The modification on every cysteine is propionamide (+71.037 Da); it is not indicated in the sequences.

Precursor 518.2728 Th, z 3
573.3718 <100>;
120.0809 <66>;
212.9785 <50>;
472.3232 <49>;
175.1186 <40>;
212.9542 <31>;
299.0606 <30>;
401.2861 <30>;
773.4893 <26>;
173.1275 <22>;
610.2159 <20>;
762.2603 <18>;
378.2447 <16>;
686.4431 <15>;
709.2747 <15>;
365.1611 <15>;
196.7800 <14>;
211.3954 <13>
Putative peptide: M[Oxidation]FEGEVASLTAILR, 99%
Modifications: oxidation on M1 | Mass error: -0.1 ppm | Source protein: protein-ribulosamine 3-kinase (FN3KRP, Q0P592) | Stretches of unproven order: M1-E5, V6-A7, S8-L9
Fragment assignments: [(120.08, "imm. F"), (175.12, "y1"), (378.24, "y7-H2O(2+)"), (401.29, "y3"), (472.32, "y4"), (573.37, "y5"), (610.22, "b5"), (773.49, "y7")]

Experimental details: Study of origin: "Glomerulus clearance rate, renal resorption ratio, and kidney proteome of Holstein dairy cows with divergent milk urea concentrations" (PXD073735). The sample originates from Bos taurus. Conditions of this sample: strain: German Holstein; material: kidney cortex and medulla; medium: total mixed ration, 15% crude protein. Protease: trypsin. Which instrument? Q Exactive HF.